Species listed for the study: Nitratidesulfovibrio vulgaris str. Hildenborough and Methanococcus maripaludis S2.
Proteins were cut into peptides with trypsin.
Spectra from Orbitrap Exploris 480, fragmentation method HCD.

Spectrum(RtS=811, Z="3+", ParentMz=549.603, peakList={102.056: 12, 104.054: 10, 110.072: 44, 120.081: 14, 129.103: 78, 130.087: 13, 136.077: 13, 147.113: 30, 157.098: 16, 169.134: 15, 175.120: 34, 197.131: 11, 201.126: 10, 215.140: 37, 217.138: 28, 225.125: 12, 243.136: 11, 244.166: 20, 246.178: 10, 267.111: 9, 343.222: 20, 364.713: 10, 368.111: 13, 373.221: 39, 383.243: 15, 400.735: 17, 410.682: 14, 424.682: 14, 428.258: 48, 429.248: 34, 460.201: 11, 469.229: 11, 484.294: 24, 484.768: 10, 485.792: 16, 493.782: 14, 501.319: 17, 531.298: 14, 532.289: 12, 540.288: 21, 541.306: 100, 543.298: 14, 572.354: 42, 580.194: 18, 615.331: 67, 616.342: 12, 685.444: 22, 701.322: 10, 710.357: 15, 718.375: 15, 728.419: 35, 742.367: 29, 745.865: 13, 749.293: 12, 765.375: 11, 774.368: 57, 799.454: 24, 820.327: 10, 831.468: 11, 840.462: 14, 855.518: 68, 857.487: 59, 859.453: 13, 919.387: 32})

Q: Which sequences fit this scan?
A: {"VGGDKM[+15.9949]DEAIMTHVK": 0.99}

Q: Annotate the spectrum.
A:
- E immonium, 102.056
- M immonium, 104.054
- H immonium, 110.072
- a2, 129.103
- y1-NH3, 130.087
- y1, 147.113
- b2, 157.098
- y2, 246.178
- y6²⁺, 364.713
- y3, 383.243
- b8²⁺, 424.682
- b9²⁺, 460.201
- internal MTHV, 469.229
- y4, 484.294
- y5, 615.331
- b13²⁺, 701.322
- y6, 728.419
- y14-CH4SO²⁺, 742.367
- y13²⁺, 745.865
- y14-H2O²⁺, 765.375
- y14²⁺, 774.368
- y7, 799.454
- b9, 919.387